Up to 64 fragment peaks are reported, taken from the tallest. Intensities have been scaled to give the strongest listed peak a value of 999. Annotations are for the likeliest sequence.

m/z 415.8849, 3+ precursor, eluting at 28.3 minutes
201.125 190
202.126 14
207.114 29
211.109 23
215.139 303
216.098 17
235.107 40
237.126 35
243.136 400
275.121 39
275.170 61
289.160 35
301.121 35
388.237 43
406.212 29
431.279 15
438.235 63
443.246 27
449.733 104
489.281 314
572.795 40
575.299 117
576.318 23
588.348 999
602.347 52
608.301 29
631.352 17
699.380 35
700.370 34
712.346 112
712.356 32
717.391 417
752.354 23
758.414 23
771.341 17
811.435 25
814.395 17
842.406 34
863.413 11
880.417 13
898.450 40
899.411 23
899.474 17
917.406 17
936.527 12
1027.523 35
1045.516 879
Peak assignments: y3 +AGK (275.170); y4 +Y (438.235); y5 +H (575.299); y6 +H (712.356); y7 +V (811.435); y7^2 (406.212); y8 +S (898.450); y8^2 (449.733); y9 +F (1045.516); y10^2 +V (572.795); b2 +TV (201.125); y4-17^2 (211.109); y9-18 (1027.523)
Peptide candidates:
1. TVFSVHHYAGK: 99%
Calculated mass: 1244.6302 Da
Precursor mass error: +2.1 ppm
Explained intensity: 33%
Backbone bonds with an ion: 8 of 10
Order taken from the database: A9-K11

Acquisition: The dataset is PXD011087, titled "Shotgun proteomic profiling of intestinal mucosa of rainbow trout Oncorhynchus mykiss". The analysed material came from Oncorhynchus mykiss. The sample: material: posterior intestinal mucosa; treatment: mock exposure (sterile tryptic soya broth); time: 3 days post exposure; extract: FASP tryptic digest. Protease used: trypsin. Instrument | TripleTOF 5600.